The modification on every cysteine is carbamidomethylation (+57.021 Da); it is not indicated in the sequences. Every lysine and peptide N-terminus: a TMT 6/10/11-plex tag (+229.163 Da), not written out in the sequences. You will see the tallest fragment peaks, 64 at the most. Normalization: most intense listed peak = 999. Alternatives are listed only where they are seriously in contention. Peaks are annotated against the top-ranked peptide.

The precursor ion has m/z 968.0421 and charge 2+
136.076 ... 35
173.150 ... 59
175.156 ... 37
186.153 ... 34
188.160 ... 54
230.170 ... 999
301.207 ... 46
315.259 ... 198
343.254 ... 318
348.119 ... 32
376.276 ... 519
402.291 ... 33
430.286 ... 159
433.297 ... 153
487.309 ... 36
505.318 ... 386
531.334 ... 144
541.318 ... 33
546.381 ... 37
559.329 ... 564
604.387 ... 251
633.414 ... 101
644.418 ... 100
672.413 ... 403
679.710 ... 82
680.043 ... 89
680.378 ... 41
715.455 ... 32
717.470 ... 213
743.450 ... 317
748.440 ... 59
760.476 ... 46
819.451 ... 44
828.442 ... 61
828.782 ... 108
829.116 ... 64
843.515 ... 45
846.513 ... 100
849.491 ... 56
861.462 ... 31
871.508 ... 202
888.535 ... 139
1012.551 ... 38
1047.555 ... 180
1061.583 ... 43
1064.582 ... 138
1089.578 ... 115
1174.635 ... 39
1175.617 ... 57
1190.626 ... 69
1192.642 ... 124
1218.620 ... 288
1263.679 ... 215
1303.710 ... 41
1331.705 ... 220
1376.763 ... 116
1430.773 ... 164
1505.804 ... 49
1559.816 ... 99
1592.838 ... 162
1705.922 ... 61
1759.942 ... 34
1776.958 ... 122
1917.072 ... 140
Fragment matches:
y1 +K: 376.276
y2 +E: 505.318
y3 +V: 604.387
y4 +L: 717.470
y5 +E: 846.513
y6 +W(+31.99): 1064.582
y7 +Q: 1192.642
y8 +A: 1263.679
y9 +L: 1376.763
y10 +E: 1505.804
y11 +S: 1592.838
b1 +L: 343.254
b2 +S: 430.286
b3 +E: 559.329
b4 +L: 672.413
b5 +A: 743.450
b6 +Q: 871.508
b7 +W(+31.99): 1089.578
b8 +E: 1218.620
b9 +L: 1331.705
b10 +V: 1430.773
b11 +E: 1559.816
y2-H2O: 487.309
y6-NH3: 1047.555
y7-H2O: 1174.635
y7-NH3: 1175.617
y9-NH3++: 680.378
b3-H2O: 541.318
a1: 315.259
a2: 402.291
a3: 531.334
a4: 644.418
a5: 715.455
a6: 843.515
a7: 1061.583
a8: 1190.626
a9: 1303.710
internal W(+31.99)E: 348.119
whole tag: 230.170
Likeliest peptide: LSELAQW(+31.99)ELVEK
Conf.: 0.90
Modifications: dioxidation on W7
Share of listed intensity explained: 81%
Cleavages seen: 11 of 11
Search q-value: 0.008
Source protein: MarR family transcriptional regulator (yybR, A0A380DUY9)
Residues: 60-71
Organism: Staphylococcus aureus
Measured neutral mass: 1934.070 Da

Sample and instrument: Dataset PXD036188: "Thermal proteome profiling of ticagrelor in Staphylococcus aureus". Taxonomy: Staphylococcus aureus. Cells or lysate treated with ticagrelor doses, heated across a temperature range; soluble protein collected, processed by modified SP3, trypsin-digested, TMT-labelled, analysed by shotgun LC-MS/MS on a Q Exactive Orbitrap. Sample conditions: tmt mix: ticagrelor doses and temperatures (2D thermal proteome profiling). Cleavage enzyme: trypsin. Acquisition was done on Q Exactive.